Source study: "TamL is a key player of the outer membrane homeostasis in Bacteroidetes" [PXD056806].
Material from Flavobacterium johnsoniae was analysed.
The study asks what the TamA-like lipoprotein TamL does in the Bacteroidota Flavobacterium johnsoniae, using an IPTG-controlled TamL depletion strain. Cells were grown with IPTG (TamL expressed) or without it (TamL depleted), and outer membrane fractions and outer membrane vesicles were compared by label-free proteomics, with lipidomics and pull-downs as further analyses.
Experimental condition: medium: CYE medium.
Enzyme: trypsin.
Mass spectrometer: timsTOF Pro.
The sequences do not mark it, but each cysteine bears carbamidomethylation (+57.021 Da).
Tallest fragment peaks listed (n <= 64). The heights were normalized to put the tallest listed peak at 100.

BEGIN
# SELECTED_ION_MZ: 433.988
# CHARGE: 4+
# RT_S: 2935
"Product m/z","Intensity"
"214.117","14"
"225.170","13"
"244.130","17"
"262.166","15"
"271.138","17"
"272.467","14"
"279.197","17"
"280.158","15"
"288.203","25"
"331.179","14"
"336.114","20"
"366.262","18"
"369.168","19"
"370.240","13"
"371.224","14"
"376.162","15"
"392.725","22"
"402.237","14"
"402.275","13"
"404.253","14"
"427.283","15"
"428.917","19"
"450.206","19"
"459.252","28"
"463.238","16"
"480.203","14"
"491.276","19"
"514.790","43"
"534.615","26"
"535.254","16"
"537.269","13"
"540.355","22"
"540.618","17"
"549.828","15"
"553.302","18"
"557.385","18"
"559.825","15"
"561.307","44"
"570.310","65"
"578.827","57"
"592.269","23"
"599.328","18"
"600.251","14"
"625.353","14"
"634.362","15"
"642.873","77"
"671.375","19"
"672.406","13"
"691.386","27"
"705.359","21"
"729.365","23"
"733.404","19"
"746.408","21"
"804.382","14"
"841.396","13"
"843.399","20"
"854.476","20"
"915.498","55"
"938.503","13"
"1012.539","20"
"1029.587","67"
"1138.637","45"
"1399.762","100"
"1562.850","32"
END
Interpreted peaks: 288.203 y_2 | 557.385 y_4 | 279.197 y_4++ | 672.406 y_5 | 915.498 y_7 | 514.790 y_8++ | 578.827 y_9++ | 642.873 y_10++ | 428.917 y_10+++ | 1399.762 y_11 | 1562.850 y_12 | 540.618 y_13+++ | 705.359 b_6 | 427.283 y_3-NH3 | 540.355 y_4-NH3 | 392.725 y_6-NH3++ | 1138.637 y_9-H2O | 570.310 y_9-NH3++ | 634.362 y_10-NH3++ | 691.386 y_11-H2O++ | 244.130 int(DK)
Candidates, best first: {"LGYDKQLNEDLRIR": "99%"}
Monoisotopic mass: 1731.9268 Da
Bond coverage: 10 of 13
Protein: Porin (SAMN05444388_101124, A0A1M5FVJ1)
Protein positions: 255-268
Species: Flavobacterium johnsoniae
Neutral mass: 1731.923 Da
Stretches of unproven order: N8-E9, L11-R12, I13-R14